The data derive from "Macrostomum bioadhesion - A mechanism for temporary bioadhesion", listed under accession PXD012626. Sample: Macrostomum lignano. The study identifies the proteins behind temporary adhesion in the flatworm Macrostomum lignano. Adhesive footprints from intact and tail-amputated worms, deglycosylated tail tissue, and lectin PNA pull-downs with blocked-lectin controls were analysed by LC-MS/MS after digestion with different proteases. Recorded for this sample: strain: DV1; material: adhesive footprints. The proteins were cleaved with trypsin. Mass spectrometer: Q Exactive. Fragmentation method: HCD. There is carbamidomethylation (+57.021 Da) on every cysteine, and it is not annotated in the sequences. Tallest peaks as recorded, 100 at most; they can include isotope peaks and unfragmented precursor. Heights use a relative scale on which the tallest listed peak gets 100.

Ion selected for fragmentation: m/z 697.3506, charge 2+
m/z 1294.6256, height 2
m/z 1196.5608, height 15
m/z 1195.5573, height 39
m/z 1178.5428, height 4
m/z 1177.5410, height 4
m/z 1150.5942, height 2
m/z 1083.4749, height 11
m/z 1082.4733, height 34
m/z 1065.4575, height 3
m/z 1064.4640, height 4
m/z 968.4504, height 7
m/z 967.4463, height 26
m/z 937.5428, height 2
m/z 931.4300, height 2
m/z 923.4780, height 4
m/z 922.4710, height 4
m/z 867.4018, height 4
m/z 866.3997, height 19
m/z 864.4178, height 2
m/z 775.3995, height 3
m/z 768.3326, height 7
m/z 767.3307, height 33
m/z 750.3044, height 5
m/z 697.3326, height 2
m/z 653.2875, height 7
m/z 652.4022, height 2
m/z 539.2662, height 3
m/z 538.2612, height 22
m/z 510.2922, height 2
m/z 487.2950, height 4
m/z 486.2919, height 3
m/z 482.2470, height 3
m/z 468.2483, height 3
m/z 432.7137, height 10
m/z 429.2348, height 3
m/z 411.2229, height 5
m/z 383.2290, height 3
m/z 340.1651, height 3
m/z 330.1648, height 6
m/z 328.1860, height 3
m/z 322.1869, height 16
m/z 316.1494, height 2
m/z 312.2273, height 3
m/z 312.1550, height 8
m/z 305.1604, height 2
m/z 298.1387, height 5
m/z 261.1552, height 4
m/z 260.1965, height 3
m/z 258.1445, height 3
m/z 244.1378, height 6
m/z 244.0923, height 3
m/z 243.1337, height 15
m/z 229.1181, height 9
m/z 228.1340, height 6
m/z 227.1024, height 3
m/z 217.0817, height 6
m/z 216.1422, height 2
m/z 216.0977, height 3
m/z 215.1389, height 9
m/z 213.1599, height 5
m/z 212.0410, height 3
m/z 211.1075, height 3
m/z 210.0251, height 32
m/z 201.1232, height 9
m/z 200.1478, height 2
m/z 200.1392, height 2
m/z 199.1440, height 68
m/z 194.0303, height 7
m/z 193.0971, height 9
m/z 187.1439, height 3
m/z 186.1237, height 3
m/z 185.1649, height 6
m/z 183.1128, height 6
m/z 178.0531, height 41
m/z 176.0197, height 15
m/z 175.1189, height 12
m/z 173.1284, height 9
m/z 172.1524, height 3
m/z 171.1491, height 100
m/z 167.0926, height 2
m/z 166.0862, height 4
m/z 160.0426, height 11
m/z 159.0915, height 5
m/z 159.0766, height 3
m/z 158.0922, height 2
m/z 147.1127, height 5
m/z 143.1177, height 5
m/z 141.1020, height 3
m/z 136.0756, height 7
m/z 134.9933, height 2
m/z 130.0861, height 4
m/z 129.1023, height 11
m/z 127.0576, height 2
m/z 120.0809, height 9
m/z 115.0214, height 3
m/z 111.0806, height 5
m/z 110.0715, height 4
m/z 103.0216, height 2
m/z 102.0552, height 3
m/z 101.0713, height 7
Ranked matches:
1. VVLDTVNDSEFR | 99%
Mods: none | Theoretical neutral mass: 1392.6885 Da | Precursor mass error: -1.3 ppm | Explained intensity: 63% | Backbone bonds with an ion: 10 of 11 | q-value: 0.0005 | Protein: VWFD domain-containing protein (BOX15_Mlig008746g4, A0A267DGG5) | Location: 477-488 | Protein's organism: Macrostomum lignano | Neutral mass: 1392.687 Da | Stretches of unproven order: S9-E10
Labelled peaks:
175.1189  y1
322.1869  y2
538.2612  y4
653.2875  y5
767.3307  y6
866.3997  y7
967.4463  y8
1082.4733  y9
1195.5573  y10
1294.6256  y11
199.1440  b2
312.2273  b3
158.0922  y1-NH3
305.1604  y2-NH3
750.3044  y6-NH3
1064.4640  y9-H2O
1177.5410  y10-H2O
510.2922  b5-H2O
171.1491  a2
173.1284  int TV-CO
183.1128  int TV-H2O
185.1649  int VL-CO
201.1232  int TV
213.1599  int VL
217.0817  int DT
229.1181  int LD
298.1387  int DTV-H2O
312.1550  int LDT-H2O
316.1494  int DTV
328.1860  int VLD
330.1648  int LDT
429.2348  int VLDT
102.0552  imm(E)
120.0809  imm(F)
172.1524  a2 isotope
200.1478  b2 isotope
539.2662  y4 isotope
768.3326  y6 isotope
867.4018  y7 isotope
968.4504  y8 isotope
1083.4749  y9 isotope
1178.5428  y10-H2O isotope
1196.5608  y10 isotope